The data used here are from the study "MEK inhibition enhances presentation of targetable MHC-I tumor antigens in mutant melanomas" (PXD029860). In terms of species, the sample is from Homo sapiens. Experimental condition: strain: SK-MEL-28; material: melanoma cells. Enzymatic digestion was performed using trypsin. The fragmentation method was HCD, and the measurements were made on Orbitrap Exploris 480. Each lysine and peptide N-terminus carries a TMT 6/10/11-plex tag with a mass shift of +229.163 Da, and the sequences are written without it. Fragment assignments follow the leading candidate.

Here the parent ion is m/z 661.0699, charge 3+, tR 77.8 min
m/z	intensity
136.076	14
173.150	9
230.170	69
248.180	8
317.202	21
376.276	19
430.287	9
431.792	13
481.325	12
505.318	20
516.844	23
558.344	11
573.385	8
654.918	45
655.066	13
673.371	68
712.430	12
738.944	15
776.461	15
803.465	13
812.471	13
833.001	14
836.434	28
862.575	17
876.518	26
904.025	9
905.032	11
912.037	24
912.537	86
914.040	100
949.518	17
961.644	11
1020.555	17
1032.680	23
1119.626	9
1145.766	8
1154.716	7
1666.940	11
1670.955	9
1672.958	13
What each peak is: 376.28 (y1), 505.32 (y2), 862.58 (y3), 431.79 (y3++), 961.64 (y4), 481.33 (y4++), 1032.68 (y5), 516.84 (y5++), 1145.77 (y6), 573.39 (y6++), 654.92 (y7++), 712.43 (y8++), 776.46 (y9++), 833.00 (y10++), 317.20 (b1), 430.29 (b2), 558.34 (b3), 673.37 (b4), 836.43 (b5), 949.52 (b6), 1020.56 (b7), 1119.63 (b8), 738.94 (b9++), 803.47 (b10++), 655.07 (precursor-H2O+++), 136.08 (imm(Y)), 230.17 (cleaved tag)
Top hit: SLQDYIAVKEK - 99%
Modified residues: only the fixed ones; Elemental formula: C82[13C]12H156N17[15N]3O25; Error: +0.7 ppm; Bonds covered: 10 of 10; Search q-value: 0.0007; Protein: Small ribosomal subunit protein uS7 (RPS5, P46782); Residues: 34-44; Measured neutral mass: 1980.188 Da; Peptide ends: one end was not made by the enzyme